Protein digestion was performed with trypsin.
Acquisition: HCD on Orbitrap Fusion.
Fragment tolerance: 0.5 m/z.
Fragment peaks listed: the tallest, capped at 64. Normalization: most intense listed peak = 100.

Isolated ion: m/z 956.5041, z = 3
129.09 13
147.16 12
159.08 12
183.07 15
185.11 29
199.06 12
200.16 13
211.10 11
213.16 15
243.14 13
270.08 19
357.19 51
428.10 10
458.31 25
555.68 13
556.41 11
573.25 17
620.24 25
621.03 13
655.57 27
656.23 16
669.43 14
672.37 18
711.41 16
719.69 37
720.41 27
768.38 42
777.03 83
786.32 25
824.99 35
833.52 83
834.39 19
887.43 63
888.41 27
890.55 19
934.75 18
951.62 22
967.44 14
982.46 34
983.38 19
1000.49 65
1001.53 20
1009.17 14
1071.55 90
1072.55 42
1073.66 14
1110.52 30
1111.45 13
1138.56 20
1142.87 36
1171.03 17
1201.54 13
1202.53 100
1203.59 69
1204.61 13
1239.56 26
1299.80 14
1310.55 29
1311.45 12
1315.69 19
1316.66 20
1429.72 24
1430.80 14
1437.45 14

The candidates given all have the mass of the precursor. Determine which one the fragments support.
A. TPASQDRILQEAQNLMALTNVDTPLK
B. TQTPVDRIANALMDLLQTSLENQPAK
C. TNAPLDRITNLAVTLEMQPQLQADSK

A
How many b and y ions match? 26 for A, 4 for B and 5 for C.

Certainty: 0.99
Annotated peaks: 147.16 y1, 357.19 y3, 458.31 y4, 573.25 y5, 672.37 y6, 786.32 y7, 887.43 y8, 1000.49 y9, 1071.55 y10, 1202.53 y11, 1315.69 y12, 1429.72 y13, 1299.80 y23++, 199.06 b2, 270.08 b3, 982.46 b9, 1110.52 b10, 555.68 b10++, 1239.56 b11, 620.24 b11++, 1310.55 b12, 656.23 b12++, 719.69 b13++, 777.03 b14++, 833.52 b15++, 129.09 y1-H2O, 243.14 y2-NH3 or b5++, 934.75 b17++ or y17-H2O++, 888.41 y8 13C, 983.38 b9 13C, 1001.53 y9 13C, 1072.55 y10 13C, 1111.45 b10 13C, 1203.59 y11 13C, 1311.45 b12 13C, 1430.80 y13 13C